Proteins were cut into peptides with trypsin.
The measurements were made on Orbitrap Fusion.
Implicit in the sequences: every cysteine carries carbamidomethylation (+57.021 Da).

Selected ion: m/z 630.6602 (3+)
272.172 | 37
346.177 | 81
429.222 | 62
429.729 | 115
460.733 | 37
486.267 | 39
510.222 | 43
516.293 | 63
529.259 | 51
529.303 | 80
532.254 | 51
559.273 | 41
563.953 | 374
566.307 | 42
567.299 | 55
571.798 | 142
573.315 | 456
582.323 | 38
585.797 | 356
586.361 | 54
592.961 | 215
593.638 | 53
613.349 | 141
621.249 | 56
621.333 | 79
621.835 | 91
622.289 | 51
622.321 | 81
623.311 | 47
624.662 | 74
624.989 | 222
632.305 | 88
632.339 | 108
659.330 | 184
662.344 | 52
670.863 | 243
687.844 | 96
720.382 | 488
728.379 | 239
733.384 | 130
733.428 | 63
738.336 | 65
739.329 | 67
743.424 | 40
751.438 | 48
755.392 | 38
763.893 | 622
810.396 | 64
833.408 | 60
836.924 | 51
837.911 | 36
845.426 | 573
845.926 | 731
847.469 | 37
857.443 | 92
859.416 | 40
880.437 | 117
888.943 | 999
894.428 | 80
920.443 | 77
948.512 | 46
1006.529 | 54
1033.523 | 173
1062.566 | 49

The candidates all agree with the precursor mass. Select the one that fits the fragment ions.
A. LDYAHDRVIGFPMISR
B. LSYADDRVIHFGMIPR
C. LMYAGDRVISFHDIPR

Answer: B, LSYADDRVIHFGMIPR.

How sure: secure
Explained peaks: 272.17 [y2], 516.29 [y4], 573.32 [y5], 720.38 [y6], 857.44 [y7], 429.22 [y7++], 613.35 [y10++], 670.86 [y11++], 728.38 [y12++], 763.89 [y13++], 845.43 [y14++], 563.95 [y14+++], 888.94 [y15++], 592.96 [y15+++], 920.44 [b8], 1033.52 [b9], 585.80 [b10++], 659.33 [b11++], 687.84 [b12++], 662.34 [y11-NH3++], 880.44 [y15-NH3++], 346.18 [b3-H2O], 624.99 [parent-NH3+++], 845.93 [y14++ iso1]